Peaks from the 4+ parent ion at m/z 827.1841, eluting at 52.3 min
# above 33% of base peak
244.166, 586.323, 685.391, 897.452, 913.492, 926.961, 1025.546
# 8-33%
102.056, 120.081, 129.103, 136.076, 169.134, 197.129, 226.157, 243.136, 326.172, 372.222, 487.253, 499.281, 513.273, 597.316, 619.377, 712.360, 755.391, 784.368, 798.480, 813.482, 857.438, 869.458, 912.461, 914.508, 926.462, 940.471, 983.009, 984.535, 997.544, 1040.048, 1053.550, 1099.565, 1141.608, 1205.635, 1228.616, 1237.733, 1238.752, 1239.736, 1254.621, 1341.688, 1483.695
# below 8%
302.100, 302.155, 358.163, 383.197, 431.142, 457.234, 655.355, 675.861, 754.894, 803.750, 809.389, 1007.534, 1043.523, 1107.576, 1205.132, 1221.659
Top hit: KHLFEEAGIPVEGTLDDIIEDADIVVDGAPK, probability 95%
Elemental formula: C147H233N35O51; Monoisotopic mass: 3304.6715 Da; Error: +10.8 ppm; Intensity explained: 71%; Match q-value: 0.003; Measured neutral mass: 3304.707 Da
Peaks accounted for: 1025.546 = b9, 685.391 = y7, 913.492 = y9, 586.323 = y6, 244.166 = y2, 926.961 = b17^2+ 13C, 912.461 = b8, 1228.616 = y12, 926.462 = b17^2+, 983.009 = b18^2+, 940.471 = b26^3+, 1099.565 = y11, 129.103 = y1-18, 798.480 = y8, 487.253 = y5, 984.535 = y10, 326.172 = internal-PVE, 513.273 = b9^2+, 120.081 = Imm-F, 372.222 = y4, 169.134 = internal-PV-28, 197.129 = internal-PV, 1254.621 = b23^2+, 102.056 = Imm-E, 1341.688 = y13, 243.136 = internal-IE, 997.544 = a9, 755.391 = b14^2+ 13C, 226.157 = y2-18, 358.163 = internal-IED, 302.100 = internal-DAD, 431.142 = internal-EDAD, 457.234 = internal-LDDI, 675.861 = b12^2+, 754.894 = b14^2+, 655.355 = b5, 1007.534 = b9-18, 383.197 = internal-PVEG, 1221.659 = b11

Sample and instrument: Organisms in this study: Nitratidesulfovibrio vulgaris str. Hildenborough and Methanococcus maripaludis S2. Conditions of this sample: material: whole cells; medium: CCMA medium, anaerobic, 37 °C; time: stationary phase. Protease: trypsin. For these measurements the instrument was Orbitrap Exploris 480 and fragmentation was done by HCD.